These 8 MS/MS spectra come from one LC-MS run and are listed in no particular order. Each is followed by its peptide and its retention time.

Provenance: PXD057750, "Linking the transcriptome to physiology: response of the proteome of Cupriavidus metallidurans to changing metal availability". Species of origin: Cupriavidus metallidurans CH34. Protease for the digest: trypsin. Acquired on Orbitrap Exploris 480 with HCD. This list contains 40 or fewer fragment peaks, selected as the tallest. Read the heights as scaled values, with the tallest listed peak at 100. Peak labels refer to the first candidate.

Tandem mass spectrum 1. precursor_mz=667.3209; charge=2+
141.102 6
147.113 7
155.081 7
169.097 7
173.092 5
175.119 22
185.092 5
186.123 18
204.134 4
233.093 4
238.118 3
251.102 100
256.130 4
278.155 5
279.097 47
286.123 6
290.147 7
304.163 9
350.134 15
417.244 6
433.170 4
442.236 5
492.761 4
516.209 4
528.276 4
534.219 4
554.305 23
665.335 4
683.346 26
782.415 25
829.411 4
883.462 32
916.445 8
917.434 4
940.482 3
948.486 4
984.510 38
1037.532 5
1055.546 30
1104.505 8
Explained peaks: 155.08 = internal-AT-H2O, 173.09 = internal-AT, 175.12 = y1, 251.10 = a2, 279.10 = b2, 304.16 = y2, 350.13 = b3, 417.24 = y3, 433.17 = b4-H2O, 442.24 = y7++, 492.76 = y8++, 528.28 = y9++, 534.22 = b5-H2O, 554.31 = y4, 665.34 = y5-H2O, 683.35 = y5, 782.42 = y6, 883.46 = y7, 984.51 = y8, 1037.53 = y9-H2O, 1055.55 = y9
Sequences that fit:
#1 DYATTVEHIER, 99%
Recorded at 57.5 min

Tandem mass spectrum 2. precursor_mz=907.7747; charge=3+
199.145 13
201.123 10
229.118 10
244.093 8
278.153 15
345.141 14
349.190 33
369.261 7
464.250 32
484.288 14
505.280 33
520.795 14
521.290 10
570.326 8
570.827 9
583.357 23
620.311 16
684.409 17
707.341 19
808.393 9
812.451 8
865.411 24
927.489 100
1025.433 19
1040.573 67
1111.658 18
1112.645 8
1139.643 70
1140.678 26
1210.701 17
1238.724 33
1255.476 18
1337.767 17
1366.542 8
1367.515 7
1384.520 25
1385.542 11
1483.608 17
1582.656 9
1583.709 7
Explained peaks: 199.15 = internal-VV, 201.12 = internal-VT, 229.12 = internal-DL, 244.09 = internal-QD, 278.15 = y2, 345.14 = internal-TQD, 349.19 = y3, 369.26 = b3, 464.25 = b8++, 484.29 = b4, 505.28 = y5, 520.80 = b9++, 570.33 = b10++, 570.83 = b10++ 13C, 583.36 = b5, 620.31 = y6, 684.41 = b6, 707.34 = y7, 808.39 = y8, 812.45 = b7, 865.41 = y9, 927.49 = b8, 1025.43 = y10, 1040.57 = b9, 1139.64 = b10, 1238.72 = b11, 1255.48 = y12, 1337.77 = b12, 1366.54 = y13-H2O, 1367.52 = y13-NH3, 1384.52 = y13, 1483.61 = y14, 1582.66 = y15
Sequences that fit:
#1 RLVDVTQDLVVVEDDC[Carbamidomethyl]GTSN[Deamidated]GVAMK, 99%
Recorded at 105.0 min

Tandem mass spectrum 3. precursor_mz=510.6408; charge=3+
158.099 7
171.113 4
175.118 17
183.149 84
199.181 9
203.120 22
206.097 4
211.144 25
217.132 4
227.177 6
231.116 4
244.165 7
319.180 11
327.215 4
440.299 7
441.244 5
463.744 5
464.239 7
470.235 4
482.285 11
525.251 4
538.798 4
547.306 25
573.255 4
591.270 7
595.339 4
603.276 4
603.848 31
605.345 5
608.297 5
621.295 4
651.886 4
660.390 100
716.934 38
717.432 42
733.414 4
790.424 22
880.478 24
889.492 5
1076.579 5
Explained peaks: 171.11 = internal-IG, 175.12 = y1, 183.15 = a2, 199.18 = internal-IL-CO, 211.14 = b2, 227.18 = internal-IL, 327.22 = internal-IGR, 440.30 = internal-LIGR, 538.80 = y9-NH3++, 547.31 = y4, 595.34 = y10-NH3++, 603.85 = y10++, 651.89 = y11-NH3++, 660.39 = y11++, 716.93 = y12++, 717.43 = y12++ 13C, 880.48 = y7, 1076.58 = y9-NH3
Sequences that fit:
#1 PILIGRPHVIQMR, 99%
Recorded at 65.8 min

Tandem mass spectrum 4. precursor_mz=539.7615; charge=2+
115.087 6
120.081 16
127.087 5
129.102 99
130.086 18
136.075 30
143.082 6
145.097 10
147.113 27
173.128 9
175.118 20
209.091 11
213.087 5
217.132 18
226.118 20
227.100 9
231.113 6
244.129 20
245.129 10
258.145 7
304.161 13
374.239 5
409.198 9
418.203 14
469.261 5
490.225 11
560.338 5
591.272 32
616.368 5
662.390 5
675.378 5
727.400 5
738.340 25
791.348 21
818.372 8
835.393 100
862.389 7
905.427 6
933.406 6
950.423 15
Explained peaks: 120.08 = imm F, 175.12 = y1, 213.09 = internal-DP, 217.13 = internal-PF-CO, 226.12 = b2-H2O, 227.10 = b2-NH3, 244.13 = b2, 245.13 = internal-PF, 304.16 = y2, 409.20 = y7-H2O++, 418.20 = y7++, 490.23 = y4, 591.27 = y5, 738.34 = y6, 818.37 = y7-NH3, 835.39 = y7, 950.42 = y8
Sequences that fit:
#1 KDPFTGEER, 99%
Recorded at 40.3 min

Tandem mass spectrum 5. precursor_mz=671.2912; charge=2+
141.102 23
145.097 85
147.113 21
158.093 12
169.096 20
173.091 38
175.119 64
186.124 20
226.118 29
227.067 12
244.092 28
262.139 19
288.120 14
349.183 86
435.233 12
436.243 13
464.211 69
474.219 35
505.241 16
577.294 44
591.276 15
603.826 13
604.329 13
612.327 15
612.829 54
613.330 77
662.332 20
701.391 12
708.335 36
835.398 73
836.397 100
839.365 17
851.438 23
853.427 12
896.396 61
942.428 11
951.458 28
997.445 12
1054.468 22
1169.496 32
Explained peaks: 145.10 = a2, 158.09 = y1-NH3, 173.09 = b2, 175.12 = y1, 244.09 = internal-ADG, 288.12 = b3, 349.18 = y3, 464.21 = y4, 577.29 = y5, 708.34 = y6, 896.40 = y8, 997.45 = y9, 1054.47 = y10, 1169.50 = y11
Sequences that fit:
#1 TADGTGMMIN[Deamidated]SSR, 99%
Recorded at 40.0 min

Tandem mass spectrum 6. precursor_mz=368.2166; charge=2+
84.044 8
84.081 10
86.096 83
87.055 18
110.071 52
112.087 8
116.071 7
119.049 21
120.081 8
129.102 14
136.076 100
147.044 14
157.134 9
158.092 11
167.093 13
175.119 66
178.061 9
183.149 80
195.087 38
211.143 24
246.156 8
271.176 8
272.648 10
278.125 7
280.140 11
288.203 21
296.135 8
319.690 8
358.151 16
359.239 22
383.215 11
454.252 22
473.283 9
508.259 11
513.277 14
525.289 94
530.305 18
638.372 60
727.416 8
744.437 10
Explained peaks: 86.10 = imm L/I, 110.07 = imm H, 112.09 = imm R-NH3, 158.09 = y1-NH3, 175.12 = y1, 183.15 = a2, 211.14 = b2, 246.16 = y2, 280.14 = internal-AAH, 319.69 = y6++, 383.22 = y3, 454.25 = y4, 508.26 = y5-NH3, 525.29 = y5, 638.37 = y6
Sequences that fit:
#1 PLAAHAR, 99%
Recorded at 34.3 min

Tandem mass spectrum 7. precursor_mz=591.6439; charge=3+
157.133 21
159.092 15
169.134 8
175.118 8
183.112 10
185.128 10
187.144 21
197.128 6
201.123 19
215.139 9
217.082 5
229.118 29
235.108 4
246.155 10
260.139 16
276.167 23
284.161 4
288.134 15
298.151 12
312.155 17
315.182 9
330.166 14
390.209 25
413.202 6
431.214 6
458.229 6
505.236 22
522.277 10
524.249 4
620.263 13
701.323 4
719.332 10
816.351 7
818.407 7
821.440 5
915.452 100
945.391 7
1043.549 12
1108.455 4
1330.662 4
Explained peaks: 159.09 = imm W, 169.13 = internal-PV-CO, 175.12 = y1, 187.14 = internal-TI-CO, 197.13 = internal-PV, 201.12 = a2, 215.14 = internal-TI, 217.08 = internal-DT, 229.12 = b2, 260.14 = internal-TW-CO, 276.17 = y2, 288.13 = internal-TW, 312.16 = b3-H2O, 315.18 = internal-WK, 330.17 = b3, 390.21 = y3, 431.21 = internal-DTIT, 458.23 = y8++, 505.24 = y4, 522.28 = y9++, 620.26 = y5, 701.32 = y6-H2O, 719.33 = y6, 818.41 = y7, 915.45 = y8, 1043.55 = y9
Sequences that fit:
#1 IDTITWKPVVDN[Deamidated]NTR, 85%
#2 IDTITWKPVVDNN[Deamidated]TR, 15%
Recorded at 75.3 min

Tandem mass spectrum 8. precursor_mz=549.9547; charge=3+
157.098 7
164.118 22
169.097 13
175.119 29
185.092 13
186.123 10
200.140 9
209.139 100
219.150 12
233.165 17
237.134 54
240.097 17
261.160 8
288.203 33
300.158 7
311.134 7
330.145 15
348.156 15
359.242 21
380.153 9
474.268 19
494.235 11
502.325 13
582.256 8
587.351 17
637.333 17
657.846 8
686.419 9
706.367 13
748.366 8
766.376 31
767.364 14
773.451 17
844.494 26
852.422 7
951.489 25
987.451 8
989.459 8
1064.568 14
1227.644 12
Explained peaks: 157.10 = internal-PS-CO, 175.12 = y1, 185.09 = internal-PS, 209.14 = a2, 237.13 = b2, 288.20 = y2, 300.16 = internal-DAL, 330.15 = internal-PSY-H2O, 348.16 = internal-PSY, 359.24 = y3, 474.27 = y4, 637.33 = y5, 657.85 = y10++, 706.37 = y11++, 748.37 = y6-H2O, 766.38 = y6, 951.49 = y7, 1064.57 = y8, 1227.64 = y9
Sequences that fit:
#1 HVPSYLK[Carbamidomethyl]EYDALR, 90%
Recorded at 59.7 min